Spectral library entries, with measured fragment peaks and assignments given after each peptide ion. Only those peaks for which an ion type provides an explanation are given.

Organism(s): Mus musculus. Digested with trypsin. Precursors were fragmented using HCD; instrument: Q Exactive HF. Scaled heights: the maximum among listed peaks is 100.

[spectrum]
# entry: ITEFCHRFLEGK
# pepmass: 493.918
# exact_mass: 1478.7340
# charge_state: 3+
#mass, Rel. Int., annotation
102.055, 13, Imm-E
110.072, 41, Imm-H
120.081, 34, Imm-F
129.102, 68, y1-H2O
130.086, 28, y1-NH3
147.113, 46, y1
186.123, 14, y2-H2O
187.144, 46, a2
197.128, 25, b2-H2O
203.102, 32, int TE-CO
204.134, 76, y2
215.139, 37, b2
231.096, 39, int TE
315.166, 24, y3-H2O
333.176, 18, y3
443.747, 11, y7²⁺
560.270, 11, y9-NH3²⁺
568.786, 55, y9²⁺
624.303, 24, y10-H2O²⁺
633.308, 42, y10²⁺
674.827, 19, y11-H2O²⁺
683.831, 100, y11²⁺
749.434, 15, y6
886.486, 17, y7
989.500, 24, y8
1136.557, 24, y9
ID confidence: confident